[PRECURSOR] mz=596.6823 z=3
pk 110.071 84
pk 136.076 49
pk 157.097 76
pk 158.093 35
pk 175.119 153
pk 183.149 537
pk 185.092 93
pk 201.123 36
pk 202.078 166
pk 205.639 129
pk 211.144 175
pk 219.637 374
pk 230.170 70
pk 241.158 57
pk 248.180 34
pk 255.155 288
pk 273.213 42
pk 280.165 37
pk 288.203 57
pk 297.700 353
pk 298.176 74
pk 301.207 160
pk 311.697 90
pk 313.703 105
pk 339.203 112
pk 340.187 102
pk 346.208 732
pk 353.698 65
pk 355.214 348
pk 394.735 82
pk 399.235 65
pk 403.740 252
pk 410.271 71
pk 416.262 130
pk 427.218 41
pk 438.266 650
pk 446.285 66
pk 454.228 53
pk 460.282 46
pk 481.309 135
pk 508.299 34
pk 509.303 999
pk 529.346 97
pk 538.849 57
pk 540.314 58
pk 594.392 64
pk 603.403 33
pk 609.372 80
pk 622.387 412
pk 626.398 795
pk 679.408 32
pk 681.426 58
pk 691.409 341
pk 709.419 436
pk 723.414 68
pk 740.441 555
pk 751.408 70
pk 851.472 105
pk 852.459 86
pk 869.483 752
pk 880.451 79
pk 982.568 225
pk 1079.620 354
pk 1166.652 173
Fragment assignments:
175.119	y1
288.203	y2
416.262	y3
529.346	y4
626.398	y5
313.703	y5++
740.441	y6
869.483	y7
982.568	y8
1079.620	y9
540.314	y9++
1166.652	y10
301.207	b1
438.266	b2
219.637	b2++
509.303	b3
255.155	b3++
622.387	b4
311.697	b4++
709.419	b5
355.214	b5++
403.740	b6++
460.282	b7++
158.093	y1-NH3
399.235	y3-NH3
609.372	y5-NH3
723.414	y6-NH3
851.472	y7-H2O
852.459	y7-NH3
691.409	b5-H2O
346.208	b5-H2O++
394.735	b6-H2O++
273.213	a1
410.271	a2
481.309	a3
594.392	a4
681.426	a5
157.097	int. SP-CO
183.149	int. PI-CO
185.092	int. SP
201.123	int. IS
211.144	int. PI
280.165	int. ISP-H2O
298.176	int. ISP
339.203	int. PIQ
340.187	int. PIE
427.218	int. SPIE
454.228	int. PIEN
110.071	immonium H
230.170	tag ion
ID: (tmt)-AHAISPIENPIQIR (high)
Modifications: a TMT 6/10/11-plex tag on the N-terminus
Theoretical neutral mass: 1787.0257 Da
Explained intensity: 90%
Backbone bonds with an ion: 13 of 13
Neutral mass: 1787.025 Da
Peptide ends: one end was not made by the enzyme
Residues whose order the peaks leave open: none

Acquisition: This one is from Chryseobacterium sp. P567. Conditions of this sample: strain: WX1; material: cells; time: 24 h; medium: doxycycline degradation medium. Proteolysis: trypsin. Fragment spectra were generated by HCD and measured on Orbitrap Exploris 480.